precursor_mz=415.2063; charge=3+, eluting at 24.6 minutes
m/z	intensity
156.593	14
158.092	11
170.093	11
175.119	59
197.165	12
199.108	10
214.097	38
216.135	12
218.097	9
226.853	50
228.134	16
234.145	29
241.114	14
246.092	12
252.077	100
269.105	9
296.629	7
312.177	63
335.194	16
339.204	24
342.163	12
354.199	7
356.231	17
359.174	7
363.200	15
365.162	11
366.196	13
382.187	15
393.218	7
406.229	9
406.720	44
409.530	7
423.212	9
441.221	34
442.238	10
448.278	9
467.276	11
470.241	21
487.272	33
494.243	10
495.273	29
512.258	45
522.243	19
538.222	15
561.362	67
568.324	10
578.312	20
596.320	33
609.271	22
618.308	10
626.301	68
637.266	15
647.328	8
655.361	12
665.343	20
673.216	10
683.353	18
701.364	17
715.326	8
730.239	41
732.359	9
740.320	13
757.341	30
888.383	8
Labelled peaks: y1+ 175.119, y2+ 312.177, y2++ 156.593, y3+ 441.221, y4+ 512.258, y5+ 626.301, y6+ 757.341, y7+ 888.383, b3+ 356.231, b4+ 487.272, b5+ 618.308, b6+ 732.359, y1-NH3+ 158.092, y3-H2O+ 423.212, y4-H2O+ 494.243, y5-NH3+ 609.271, y6-NH3+ 740.320, b3-NH3+ 339.204, b4-NH3+ 470.241, b6-NH3+ 715.326, parent-NH3+++ 409.530, int. LNM 359.174
Rank 1: KLNMMNAEHR
Confidence in the match: high, 99%
Next best: none in contention
Modified residues: none | Chemical formula: C50H86N18O15S2 | Calculated mass: 1242.5961 Da | Matched intensity: 38% | Backbone bonds with an ion: 7 of 9 | Protein's organism: Escherichia coli | Measured neutral mass: 1242.597 Da | Order not shown by the fragments: K1-N3

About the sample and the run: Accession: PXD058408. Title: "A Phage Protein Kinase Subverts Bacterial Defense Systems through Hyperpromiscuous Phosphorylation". This one is from Escherichia coli. Recorded for this sample: material: cells. Proteolysis was carried out with trypsin. Fragmentation was done with HCD.